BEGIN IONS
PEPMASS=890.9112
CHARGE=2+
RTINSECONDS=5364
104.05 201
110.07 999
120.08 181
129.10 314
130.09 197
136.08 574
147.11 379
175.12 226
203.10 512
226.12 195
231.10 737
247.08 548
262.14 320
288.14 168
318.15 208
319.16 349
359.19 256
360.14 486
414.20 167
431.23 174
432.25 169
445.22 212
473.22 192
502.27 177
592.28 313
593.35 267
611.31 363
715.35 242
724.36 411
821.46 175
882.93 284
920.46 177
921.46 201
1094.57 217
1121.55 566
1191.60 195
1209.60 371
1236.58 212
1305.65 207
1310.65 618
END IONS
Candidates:
* MDLGQDPENAVSYVDK	very likely
Elemental formula: C75H117N19O29S; Theoretical neutral mass: 1779.7985 Da; Backbone bonds with an ion: 6 of 15; From protein: Alpha-1,2-mannosyltransferase MNN23 (MNN23, Q5AP90); Position in protein: 107-122; Residues the ladder does not order: M1-D2, L3-Q5, P7-V11, S12-V14
Assignments:
y1: 147.11
y2: 262.14
y5: 611.31
y10: 1121.55
y11: 1236.58
b2: 247.08
y1-H2O: 129.10
y1-NH3: 130.09
DLGQ internal: 414.20
imm(M): 104.05
imm(Y): 136.08

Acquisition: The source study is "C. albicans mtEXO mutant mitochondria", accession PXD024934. The sample originates from Candida albicans. Sample details: material: isolated mitochondria; extract: FASP trypsin digest. The proteins were cleaved with trypsin. Spectra from LTQ Orbitrap Elite, fragmentation method HCD.